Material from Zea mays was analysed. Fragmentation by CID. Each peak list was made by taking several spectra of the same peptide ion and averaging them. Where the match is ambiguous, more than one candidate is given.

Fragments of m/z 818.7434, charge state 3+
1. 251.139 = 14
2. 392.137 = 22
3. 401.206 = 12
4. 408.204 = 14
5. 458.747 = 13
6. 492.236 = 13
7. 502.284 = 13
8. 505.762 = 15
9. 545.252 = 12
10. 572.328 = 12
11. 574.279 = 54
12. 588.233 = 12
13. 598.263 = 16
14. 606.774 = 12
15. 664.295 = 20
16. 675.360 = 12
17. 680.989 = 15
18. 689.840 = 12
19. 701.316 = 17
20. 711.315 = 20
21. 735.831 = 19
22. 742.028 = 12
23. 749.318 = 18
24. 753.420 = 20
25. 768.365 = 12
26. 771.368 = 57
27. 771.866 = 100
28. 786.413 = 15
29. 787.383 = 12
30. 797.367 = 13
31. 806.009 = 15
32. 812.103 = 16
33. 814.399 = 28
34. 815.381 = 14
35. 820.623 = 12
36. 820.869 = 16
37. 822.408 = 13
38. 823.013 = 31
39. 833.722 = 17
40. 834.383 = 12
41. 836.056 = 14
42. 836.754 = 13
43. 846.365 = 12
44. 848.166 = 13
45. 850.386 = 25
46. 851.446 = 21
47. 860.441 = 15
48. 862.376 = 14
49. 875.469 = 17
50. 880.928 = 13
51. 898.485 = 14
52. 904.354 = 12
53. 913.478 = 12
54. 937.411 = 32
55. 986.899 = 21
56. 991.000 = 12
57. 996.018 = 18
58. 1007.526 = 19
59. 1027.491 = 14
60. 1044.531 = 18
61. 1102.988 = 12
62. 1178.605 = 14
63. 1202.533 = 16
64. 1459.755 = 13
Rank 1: NENVLMIVPPAEPISTGC[Carbamidomethyl]QWAK (90%)
Mods: carbamidomethylation on C18; Monoisotopic mass: 2453.2083 Da
Peak labels: 749.318: y6; 850.386: y7; 937.411: y8; 574.279: y10++; 771.368: y14++; 820.869: y15++; 701.316: b6; 814.399: b7; 913.478: b8; 1178.605: b11; 991.000: y18-NH3++; 797.367: b7-NH3; 786.413: a7; 492.236: internal PPAEP; 771.866: y14++ iso1